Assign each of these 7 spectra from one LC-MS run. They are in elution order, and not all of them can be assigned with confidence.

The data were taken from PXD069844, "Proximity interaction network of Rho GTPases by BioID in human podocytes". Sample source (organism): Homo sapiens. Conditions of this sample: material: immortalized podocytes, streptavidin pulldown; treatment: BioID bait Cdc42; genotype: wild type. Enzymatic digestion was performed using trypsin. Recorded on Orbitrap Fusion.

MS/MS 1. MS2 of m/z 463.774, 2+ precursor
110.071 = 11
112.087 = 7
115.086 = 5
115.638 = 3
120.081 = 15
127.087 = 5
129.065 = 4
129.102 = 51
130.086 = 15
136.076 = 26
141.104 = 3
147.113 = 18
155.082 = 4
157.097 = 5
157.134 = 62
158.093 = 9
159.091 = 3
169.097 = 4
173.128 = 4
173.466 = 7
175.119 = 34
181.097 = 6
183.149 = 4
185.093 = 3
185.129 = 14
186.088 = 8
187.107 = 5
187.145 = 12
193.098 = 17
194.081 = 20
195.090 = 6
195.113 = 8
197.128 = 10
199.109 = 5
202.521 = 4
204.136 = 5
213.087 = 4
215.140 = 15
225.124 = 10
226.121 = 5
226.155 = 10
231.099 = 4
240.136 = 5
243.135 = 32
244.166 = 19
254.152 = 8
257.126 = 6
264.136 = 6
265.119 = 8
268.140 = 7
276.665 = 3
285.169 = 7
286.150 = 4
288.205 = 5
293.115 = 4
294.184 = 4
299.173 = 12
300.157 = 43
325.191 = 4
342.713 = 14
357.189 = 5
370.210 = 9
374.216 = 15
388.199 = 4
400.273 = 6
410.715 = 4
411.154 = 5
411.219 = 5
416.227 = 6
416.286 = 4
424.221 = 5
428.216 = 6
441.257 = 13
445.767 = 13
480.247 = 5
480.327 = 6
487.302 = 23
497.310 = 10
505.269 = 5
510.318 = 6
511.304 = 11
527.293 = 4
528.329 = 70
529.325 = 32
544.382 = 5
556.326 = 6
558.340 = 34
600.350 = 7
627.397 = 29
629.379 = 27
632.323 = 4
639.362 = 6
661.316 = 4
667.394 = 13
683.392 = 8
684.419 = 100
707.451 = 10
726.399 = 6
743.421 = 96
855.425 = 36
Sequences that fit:
1) (fo)-TLGVQRPK | highly likely
Mods: formylation on the N-terminus; Theoretical neutral mass: 925.5345 Da; From protein: Myb-binding protein 1A (MYBBP1A, Q9BQG0); Taxon: Homo sapiens
Peaks accounted for:
- 147.11: y1
- 244.17: y2
- 400.27: y3
- 528.33: y4
- 627.40: y5
- 684.42: y6
- 342.71: y6^2+
- 243.14: b2
- 300.16: b3
- 683.39: b6
- 129.10: y1-18
- 130.09: y1-17
- 226.16: y2-18
- 510.32: y4-18
- 511.30: y4-17
- 667.39: y6-17
- 225.12: b2-18
- 215.14: a2
- 441.26: int(GVQR)
- 112.09: Imm-R-17

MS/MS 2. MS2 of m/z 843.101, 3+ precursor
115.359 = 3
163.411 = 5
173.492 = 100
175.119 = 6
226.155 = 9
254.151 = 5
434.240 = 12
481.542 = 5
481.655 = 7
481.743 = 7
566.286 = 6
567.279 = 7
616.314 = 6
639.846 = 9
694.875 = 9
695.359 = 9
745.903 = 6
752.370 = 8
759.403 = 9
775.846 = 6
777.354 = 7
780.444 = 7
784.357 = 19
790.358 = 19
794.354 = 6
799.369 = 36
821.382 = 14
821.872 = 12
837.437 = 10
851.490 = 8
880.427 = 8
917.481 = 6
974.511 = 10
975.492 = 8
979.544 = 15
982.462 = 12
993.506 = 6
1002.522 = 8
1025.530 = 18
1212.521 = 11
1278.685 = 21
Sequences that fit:
1) QPGPVTN(deam)GQLQQPTTGAASGGYIKR | more likely than not
2) QPGPVTNGQ(deam)LQQPTTGAASGGYIKR | less likely
These differ only in where the modification sits.
From protein: Synaptosomal-associated protein 23 (SNAP23, O00161); Taxon: Homo sapiens
Peaks accounted for under the best match:
- 175.12: y1
- 780.44: y7
- 851.49: y8
- 979.54: y10
- 1278.69: y13
- 639.85: y13^2+
- 974.51: y19^2+
- 752.37: b8
- 880.43: b9
- 993.51: b10
- 694.88: y14-18^2+
- 695.36: y14-17^2+
- 759.40: y15-17^2+
- 975.49: b10-18
- 837.44: precursor-17^3+
- 254.15: int(GPV)
- 567.28: int(PGPVTN(deam))

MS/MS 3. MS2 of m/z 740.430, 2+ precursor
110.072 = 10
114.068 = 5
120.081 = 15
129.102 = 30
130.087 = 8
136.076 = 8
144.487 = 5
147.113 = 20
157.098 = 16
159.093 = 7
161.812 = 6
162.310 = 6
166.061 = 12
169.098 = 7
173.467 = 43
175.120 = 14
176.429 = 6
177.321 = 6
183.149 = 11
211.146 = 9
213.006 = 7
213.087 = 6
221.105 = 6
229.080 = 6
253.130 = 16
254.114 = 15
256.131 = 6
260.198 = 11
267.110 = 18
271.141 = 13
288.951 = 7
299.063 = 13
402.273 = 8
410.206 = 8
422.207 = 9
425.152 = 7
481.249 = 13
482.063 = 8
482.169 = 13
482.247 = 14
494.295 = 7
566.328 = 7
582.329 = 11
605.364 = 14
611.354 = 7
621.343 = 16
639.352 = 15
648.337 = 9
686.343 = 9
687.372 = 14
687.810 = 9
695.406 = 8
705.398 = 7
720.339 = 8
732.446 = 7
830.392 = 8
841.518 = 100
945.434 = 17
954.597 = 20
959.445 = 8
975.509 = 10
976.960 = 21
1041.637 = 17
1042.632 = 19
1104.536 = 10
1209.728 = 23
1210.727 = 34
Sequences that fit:
1) (fo)-KNPASLPLTQAALK | more likely than not
2) K(fo)NPASLPLTQAALK | less likely
These differ only in where the modification sits.
From protein: Treacle protein (TCOF1, Q13428); Taxon: Homo sapiens
Peaks accounted for under the best match:
- 147.11: y1
- 260.20: y2
- 402.27: y4
- 841.52: y8
- 954.60: y9
- 1041.64: y10
- 1209.73: y12
- 605.36: y12^2+
- 157.10: b1
- 271.14: b2
- 639.35: b6
- 130.09: y1-17
- 253.13: b2-18
- 254.11: b2-17
- 422.21: b4-17
- 621.34: b6-18
- 129.10: a1
- 611.35: a6
- 256.13: int(PAS)
- 582.33: int(PLTQAA)
- 1042.63: y10 13C
- 1210.73: y12 13C

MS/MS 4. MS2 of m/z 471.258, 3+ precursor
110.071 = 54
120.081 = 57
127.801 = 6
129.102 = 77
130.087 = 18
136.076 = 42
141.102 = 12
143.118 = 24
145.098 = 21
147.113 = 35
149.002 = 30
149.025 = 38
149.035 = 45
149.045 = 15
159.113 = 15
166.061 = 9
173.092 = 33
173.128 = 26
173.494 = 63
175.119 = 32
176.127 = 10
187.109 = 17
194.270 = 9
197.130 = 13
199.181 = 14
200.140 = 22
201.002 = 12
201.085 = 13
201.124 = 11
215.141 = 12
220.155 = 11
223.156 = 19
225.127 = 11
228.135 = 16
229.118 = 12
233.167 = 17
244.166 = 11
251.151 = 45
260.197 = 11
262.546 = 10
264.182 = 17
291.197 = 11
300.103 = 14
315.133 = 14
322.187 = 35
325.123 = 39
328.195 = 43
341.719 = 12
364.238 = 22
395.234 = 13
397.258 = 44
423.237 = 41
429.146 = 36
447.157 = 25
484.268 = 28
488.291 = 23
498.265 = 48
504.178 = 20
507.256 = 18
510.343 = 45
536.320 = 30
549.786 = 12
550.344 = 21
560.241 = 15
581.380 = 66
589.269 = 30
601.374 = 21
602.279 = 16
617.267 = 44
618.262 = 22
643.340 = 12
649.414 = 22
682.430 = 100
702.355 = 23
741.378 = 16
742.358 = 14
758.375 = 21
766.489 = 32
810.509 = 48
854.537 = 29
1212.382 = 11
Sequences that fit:
1) (fo)-C(cm)KELGITALHIK | highly likely
Mods: formylation on the N-terminus and carboxymethylation on C1; Theoretical neutral mass: 1410.7541 Da; From protein: Small ribosomal subunit protein uS11 (RPS14, P62263); Taxon: Homo sapiens
Peaks accounted for:
- 147.11: y1
- 260.20: y2
- 397.26: y3
- 510.34: y4
- 581.38: y5
- 291.20: y5^2+
- 682.43: y6
- 341.72: y6^2+
- 447.16: b3
- 560.24: b4
- 617.27: b5
- 129.10: y1-18
- 130.09: y1-17
- 300.10: b2-18
- 429.15: b3-18
- 589.27: a5
- 322.19: int(ALH)
- 364.24: int(LHI)
- 423.24: int(TALH)
- 110.07: Imm-H

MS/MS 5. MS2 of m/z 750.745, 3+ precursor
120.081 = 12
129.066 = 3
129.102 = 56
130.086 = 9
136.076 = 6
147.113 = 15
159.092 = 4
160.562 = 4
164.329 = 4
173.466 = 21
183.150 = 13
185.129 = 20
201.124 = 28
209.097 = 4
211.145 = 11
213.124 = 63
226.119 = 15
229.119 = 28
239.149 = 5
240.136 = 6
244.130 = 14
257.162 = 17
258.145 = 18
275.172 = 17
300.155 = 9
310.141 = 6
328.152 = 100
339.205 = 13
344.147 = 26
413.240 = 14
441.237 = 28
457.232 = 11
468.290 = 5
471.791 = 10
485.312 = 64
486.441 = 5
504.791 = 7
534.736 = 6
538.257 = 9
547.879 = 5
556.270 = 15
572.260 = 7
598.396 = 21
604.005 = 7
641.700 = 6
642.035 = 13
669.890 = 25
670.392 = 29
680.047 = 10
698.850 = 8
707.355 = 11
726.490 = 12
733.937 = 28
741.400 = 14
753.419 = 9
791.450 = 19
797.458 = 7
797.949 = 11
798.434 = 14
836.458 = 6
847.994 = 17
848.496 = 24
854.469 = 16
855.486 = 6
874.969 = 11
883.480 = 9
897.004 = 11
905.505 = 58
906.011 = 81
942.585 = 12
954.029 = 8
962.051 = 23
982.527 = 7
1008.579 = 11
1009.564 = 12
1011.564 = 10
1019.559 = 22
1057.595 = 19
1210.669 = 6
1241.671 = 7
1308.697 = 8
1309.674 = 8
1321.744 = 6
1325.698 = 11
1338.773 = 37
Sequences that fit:
1) (fo)-ALDIDLDKPLADSEKLPIQK | more likely than not
Peaks accounted for:
- 147.11: y1
- 275.17: y2
- 485.31: y4
- 598.40: y5
- 726.49: y6
- 471.79: y8^2+
- 1057.60: y9
- 1338.77: y12
- 669.89: y12^2+
- 733.94: y13^2+
- 791.45: y14^2+
- 847.99: y15^2+
- 905.51: y16^2+
- 962.05: y17^2+
- 641.70: y17^3+
- 1019.56: y18^2+
- 680.05: y18^3+
- 213.12: b2
- 328.15: b3
- 441.24: b4
- 556.27: b5
- 883.48: b16^2+
- 129.10: y1-18
- 130.09: y1-17
- 257.16: y2-18
- 258.15: y2-17
- 468.29: y4-17
- 1321.74: y12-17
- 897.00: y16-17^2+
- 310.14: b3-18
- 538.26: b5-18
- 185.13: a2
- 300.16: a3
- 413.24: a4
- 183.15: int(PL-28)
- 201.12: int(LD-28)
- 211.15: int(PL)
- 229.12: int(LD)
- 244.13: int(DK)
- 339.21: int(PIQ)
- 344.15: int(DID)
- 457.23: int(LDID)
- 642.04: y17^3+ 13C
- 670.39: y12^2+ 13C
- 848.50: y15^2+ 13C
- 906.01: y16^2+ 13C

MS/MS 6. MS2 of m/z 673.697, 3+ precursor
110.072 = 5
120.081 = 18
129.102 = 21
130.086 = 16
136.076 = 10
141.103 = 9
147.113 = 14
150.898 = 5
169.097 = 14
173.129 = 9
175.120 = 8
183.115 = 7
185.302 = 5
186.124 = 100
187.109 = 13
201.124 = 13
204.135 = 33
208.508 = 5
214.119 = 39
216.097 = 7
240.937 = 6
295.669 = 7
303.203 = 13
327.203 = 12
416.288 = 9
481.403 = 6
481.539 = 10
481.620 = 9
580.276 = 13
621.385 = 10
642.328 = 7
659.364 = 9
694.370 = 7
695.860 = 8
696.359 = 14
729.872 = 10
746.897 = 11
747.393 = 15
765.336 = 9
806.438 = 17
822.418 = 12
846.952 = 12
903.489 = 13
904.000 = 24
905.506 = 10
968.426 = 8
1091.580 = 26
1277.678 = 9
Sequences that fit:
1) NVLSLTNK(cm)GEVFNELVGK | more likely than not
Peaks accounted for:
- 147.11: y1
- 204.14: y2
- 303.20: y3
- 416.29: y4
- 806.44: y7
- 905.51: y8
- 1091.58: y10
- 1277.68: y11
- 696.36: y12^2+
- 746.90: y13^2+
- 846.95: y15^2+
- 903.49: y16^2+
- 214.12: b2
- 327.20: b3
- 129.10: y1-18
- 130.09: y1-17
- 187.11: y2-17
- 186.12: a2
- 173.13: int(LS-28)
- 183.12: int(LS-18)
- 201.12: int(LS)
- 216.10: int(TN)
- 120.08: Imm-F
- 747.39: y13^2+ 13C

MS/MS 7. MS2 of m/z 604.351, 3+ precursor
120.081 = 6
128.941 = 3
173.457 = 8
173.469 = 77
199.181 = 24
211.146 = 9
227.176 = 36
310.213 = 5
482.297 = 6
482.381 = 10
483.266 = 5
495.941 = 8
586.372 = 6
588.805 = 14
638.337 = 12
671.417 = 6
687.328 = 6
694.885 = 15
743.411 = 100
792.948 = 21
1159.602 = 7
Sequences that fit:
1) LLVPLVPDLQDVAQLR + a sodium ion in place of a proton (+21.982 Da) (site open) | about even
Peaks accounted for:
- 586.37: y5
- 588.81: y10^2+
- 638.34: y11^2+
- 694.89: y12^2+
- 743.41: y13^2+
- 495.94: y13^3+
- 792.95: y14^2+
- 227.18: b2
- 199.18: a2
- 211.15: int(PL)
- 310.21: int(LVP)